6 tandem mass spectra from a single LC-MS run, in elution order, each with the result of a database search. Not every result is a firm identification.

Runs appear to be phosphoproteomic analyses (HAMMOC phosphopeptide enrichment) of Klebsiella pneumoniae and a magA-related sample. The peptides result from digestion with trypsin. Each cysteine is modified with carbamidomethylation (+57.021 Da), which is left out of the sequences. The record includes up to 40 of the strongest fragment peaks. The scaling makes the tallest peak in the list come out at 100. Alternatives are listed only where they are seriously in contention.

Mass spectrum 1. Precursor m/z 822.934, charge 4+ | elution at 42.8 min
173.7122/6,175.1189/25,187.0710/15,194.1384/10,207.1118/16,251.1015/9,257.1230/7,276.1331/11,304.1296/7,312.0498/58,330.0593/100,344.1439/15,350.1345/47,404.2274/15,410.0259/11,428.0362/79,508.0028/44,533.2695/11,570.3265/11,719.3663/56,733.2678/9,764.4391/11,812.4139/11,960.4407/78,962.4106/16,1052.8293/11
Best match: no peptide assigned

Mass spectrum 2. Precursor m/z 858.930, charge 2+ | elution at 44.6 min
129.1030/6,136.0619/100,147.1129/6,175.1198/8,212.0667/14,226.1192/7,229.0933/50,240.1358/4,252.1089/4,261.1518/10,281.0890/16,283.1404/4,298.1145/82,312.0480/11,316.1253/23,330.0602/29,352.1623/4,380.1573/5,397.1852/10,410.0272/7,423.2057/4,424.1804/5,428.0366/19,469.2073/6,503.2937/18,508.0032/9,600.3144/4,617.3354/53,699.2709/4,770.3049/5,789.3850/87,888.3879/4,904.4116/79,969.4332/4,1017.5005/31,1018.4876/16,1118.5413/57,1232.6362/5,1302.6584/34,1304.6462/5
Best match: DNSVALTINGDNGAISR
Reliability: possible
Peak identities:
y1+	175.1198
b2-H2O+	212.0667
b5-H2O+	469.2073
y5+	503.2937
y6-NH3+	600.3144
y6+	617.3354
y8+	789.3850

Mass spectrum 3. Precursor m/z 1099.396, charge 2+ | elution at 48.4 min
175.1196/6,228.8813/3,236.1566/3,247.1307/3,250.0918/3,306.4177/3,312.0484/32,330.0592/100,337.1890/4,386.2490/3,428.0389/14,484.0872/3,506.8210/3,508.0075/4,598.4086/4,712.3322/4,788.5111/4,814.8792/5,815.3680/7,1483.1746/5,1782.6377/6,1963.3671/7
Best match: not identified

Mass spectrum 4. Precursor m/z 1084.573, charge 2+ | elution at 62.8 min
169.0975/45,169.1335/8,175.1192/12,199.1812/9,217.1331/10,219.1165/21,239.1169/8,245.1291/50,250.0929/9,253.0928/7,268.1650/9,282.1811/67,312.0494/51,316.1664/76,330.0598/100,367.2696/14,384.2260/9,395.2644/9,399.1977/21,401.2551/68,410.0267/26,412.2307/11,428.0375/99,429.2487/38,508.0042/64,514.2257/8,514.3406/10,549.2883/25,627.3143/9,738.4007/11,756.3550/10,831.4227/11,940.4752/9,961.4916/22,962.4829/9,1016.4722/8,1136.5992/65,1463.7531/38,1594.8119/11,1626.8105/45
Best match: FPAIIYGGAAAPVAIELDHDK
Reliability: confident
Formula: C101H154N24O29 | Monoisotopic mass: 2167.1314 Da
Peak identities:
a2+	217.1331
b2+	245.1291
APV internal	268.1650
PAI internal	282.1811
b3+	316.1664
PAII internal	395.2644
y3+	399.1977
a4+	401.2551
b4+	429.2487
y4+	514.2257
y5+	627.3143
y6+	756.3550
y8+	940.4752
y10+	1136.5992
y15+	1463.7531
y16+	1626.8105

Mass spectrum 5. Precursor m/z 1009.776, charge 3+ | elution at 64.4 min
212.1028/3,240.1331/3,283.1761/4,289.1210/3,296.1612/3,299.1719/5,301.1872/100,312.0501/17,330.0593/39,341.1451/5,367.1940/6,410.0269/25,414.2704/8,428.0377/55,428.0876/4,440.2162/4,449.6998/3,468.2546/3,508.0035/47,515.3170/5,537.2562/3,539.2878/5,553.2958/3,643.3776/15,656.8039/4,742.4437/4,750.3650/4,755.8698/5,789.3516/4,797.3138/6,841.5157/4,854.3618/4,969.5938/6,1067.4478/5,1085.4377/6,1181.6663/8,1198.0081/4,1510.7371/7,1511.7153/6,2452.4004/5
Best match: unidentified

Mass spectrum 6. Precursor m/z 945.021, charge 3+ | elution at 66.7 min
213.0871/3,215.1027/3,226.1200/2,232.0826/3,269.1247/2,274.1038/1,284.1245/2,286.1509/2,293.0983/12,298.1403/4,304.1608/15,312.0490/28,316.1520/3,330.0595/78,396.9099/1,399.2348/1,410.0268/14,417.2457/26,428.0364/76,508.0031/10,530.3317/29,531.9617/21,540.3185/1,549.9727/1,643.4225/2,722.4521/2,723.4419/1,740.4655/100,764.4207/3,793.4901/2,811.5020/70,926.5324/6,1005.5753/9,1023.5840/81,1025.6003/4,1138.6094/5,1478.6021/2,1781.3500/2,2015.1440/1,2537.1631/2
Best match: no peptide assigned